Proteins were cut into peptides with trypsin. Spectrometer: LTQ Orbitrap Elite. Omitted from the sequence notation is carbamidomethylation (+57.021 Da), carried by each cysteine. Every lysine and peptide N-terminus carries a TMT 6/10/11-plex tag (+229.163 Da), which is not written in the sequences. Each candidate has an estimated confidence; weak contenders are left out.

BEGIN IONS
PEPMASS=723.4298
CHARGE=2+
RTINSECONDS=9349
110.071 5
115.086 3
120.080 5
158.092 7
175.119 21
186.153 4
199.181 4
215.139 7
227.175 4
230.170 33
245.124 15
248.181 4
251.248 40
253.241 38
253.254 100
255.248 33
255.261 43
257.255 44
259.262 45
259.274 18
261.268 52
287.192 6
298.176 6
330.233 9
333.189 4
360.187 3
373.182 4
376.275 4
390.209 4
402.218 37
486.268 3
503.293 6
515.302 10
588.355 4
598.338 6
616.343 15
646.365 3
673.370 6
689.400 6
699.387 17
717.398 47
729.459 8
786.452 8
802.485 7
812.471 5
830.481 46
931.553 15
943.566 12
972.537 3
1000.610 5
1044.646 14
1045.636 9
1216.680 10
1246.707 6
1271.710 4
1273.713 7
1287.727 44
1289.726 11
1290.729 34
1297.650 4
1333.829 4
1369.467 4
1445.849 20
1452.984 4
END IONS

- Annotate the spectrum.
  y1 +R (175.119); y3 +AS (333.189); y4 +G (390.209); y5 +L (503.293); y7 +LL (729.459); y9 +TT (931.553); y10 +L (1044.646); b1 +G (287.192); b2 +D (402.218); b3 +L (515.302); b5 +TT (717.398); b6 +L (830.481); b7 +L (943.566); y1-NH3 (158.092); y2-NH3 (245.124); y4-NH3 (373.182); y5-NH3 (486.268); b4-H2O (598.338); b5-H2O (699.387); b6-H2O (812.471); a5 (689.400); a6 (802.485); precursor (1445.849); tag ion (230.170)

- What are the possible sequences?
  GDLTTLLLGASR
Estimated confidence: 99%

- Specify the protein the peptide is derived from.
  E3 ubiquitin-protein ligase UBR4 (MGAL_10B022926, A0A8B6FN33), residues 581 to 592.

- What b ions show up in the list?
  b1, b2, b3, b5, b6 and b7.

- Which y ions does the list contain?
  y1, y3, y4, y5, y7, y9 and y10.

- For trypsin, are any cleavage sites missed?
  No, none.